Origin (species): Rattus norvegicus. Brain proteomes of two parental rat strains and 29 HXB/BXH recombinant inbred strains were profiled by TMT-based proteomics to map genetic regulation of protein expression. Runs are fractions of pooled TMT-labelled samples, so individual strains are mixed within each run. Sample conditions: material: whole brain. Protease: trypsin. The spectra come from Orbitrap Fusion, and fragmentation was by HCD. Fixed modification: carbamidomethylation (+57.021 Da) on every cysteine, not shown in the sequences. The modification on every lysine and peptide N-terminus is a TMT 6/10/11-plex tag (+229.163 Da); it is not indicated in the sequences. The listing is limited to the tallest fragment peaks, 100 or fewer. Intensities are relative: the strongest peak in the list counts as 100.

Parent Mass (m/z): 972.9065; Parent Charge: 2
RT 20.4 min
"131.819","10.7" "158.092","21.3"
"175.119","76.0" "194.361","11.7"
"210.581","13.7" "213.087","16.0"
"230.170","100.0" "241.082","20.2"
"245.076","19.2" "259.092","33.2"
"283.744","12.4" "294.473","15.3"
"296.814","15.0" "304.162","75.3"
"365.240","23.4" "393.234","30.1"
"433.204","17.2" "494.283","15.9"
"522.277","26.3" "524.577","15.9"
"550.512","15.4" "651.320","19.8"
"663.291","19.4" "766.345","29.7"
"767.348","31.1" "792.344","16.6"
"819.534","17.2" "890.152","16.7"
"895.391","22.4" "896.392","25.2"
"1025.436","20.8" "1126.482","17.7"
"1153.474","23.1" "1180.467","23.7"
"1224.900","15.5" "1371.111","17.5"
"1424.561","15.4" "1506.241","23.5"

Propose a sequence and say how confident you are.
YEEDEEEETEEER, very strong, 99%

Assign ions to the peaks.
230.170 cleaved tag; 175.119 y1; 304.162 y2; 259.092 internal EE; 393.234 b1; 766.345 b4; 522.277 b2; 896.392 b5+i; 365.240 a1; 1153.474 b7; 895.391 b5; 158.092 y1-NH3; 241.082 internal EE-H2O; 651.320 b3; 663.291 y5; 245.076 internal ED; 433.204 y3; 792.344 y6; 494.283 a2

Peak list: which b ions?
b1, b2, b3, b4, b5 and b7.

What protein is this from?
Protein KRI1 homolog (Kri1, A0A0G2JXS2), residues 251 to 263.

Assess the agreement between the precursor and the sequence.
m/z (calc) = 972.9052; error = +1.3 ppm.

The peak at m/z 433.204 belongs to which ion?
m/z 433.204 represents y3, namely the last 3 residues (EER), charge 1+.